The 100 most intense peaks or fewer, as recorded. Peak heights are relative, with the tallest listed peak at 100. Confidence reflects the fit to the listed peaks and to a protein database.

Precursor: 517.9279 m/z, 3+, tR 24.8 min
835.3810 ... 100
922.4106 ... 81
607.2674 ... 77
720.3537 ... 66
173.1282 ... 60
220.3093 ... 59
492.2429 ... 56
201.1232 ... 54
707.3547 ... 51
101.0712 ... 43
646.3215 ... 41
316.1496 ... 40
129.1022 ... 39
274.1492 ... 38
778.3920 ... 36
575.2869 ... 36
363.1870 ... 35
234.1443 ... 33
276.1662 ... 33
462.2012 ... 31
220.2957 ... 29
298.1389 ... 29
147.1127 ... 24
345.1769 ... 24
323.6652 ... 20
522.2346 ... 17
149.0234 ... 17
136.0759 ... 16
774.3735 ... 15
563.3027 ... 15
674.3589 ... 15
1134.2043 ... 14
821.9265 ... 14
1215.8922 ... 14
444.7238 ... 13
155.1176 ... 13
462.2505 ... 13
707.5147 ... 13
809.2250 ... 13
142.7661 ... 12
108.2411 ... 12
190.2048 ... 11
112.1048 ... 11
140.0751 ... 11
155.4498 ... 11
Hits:
- KAM[+15.9949]DLAQAGSTVESK (very high)
Modified residues: oxidation on M3; Formula: C63H110N18O25S; Calculated mass: 1550.7610 Da; Bonds covered: 10 of 14; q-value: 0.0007; Protein: RRP12-like protein (Rrp12, Q6P5B0); Order not fixed by the main ion series: K1-D4, G9-S10
Fragment annotation: 707.3547 y7, 101.0712 immonium Q, 646.3215 b6, 316.1496 int VES, 129.1022 y1-18, 778.3920 y8, 575.2869 b5, 363.1870 y3, 234.1443 y2, 462.2012 b4, 298.1389 int VES-18, 147.1127 y1, 345.1769 y3-18, 323.6652 b6^2+, 774.3735 b7, 563.3027 y5, 444.7238 y9-18^2+, 462.2505 y4

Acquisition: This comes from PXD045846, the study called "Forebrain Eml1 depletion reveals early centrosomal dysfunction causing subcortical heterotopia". Sample species: Mus musculus. The protease here was trypsin. Measured on Q Exactive (HCD).